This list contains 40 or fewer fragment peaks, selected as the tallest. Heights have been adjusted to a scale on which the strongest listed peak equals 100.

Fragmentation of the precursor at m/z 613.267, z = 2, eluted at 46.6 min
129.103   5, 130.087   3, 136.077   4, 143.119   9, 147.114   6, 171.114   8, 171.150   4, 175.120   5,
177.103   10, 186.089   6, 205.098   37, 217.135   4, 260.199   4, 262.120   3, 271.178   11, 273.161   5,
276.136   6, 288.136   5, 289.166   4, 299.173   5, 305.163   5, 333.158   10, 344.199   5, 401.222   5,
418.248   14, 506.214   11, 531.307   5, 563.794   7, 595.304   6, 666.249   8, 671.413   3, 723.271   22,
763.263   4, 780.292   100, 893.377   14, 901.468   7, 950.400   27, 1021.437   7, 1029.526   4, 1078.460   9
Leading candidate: FGAGLGGC[Carbamidomethyl]GC[Carbamidomethyl]GGR (confident)
Mods: carbamidomethylation on C8 and carbamidomethylation on C10
Molecular formula: C48H76N18O16S2
Observed mass: 1224.519 Da
Matched peaks: {"int(GL-CO)": 143.119, "int(GL)": 171.114, "y1": 175.120, "a2": 177.103, "int(GAG)": 186.089, "b2": 205.098, "b3": 276.136, "y3": 289.166, "int(GAGL)": 299.173, "a4": 305.163, "b4": 333.158, "y5": 506.214, "y6": 666.249, "y7": 723.271, "y8-NH3": 763.263, "y8": 780.292, "y9": 893.377, "y10": 950.400, "y11": 1021.437, "y12": 1078.460}

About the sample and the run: Organism of origin: Bombyx mori. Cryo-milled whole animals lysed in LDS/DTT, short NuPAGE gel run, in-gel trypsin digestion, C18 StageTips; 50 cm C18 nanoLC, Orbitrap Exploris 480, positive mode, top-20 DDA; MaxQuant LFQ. Experimental condition: material: whole animal; time: egg, freshly laid (white); stage: egg. Proteins were cut into peptides with trypsin. Instrument: Orbitrap Exploris 480 (fragmentation by HCD).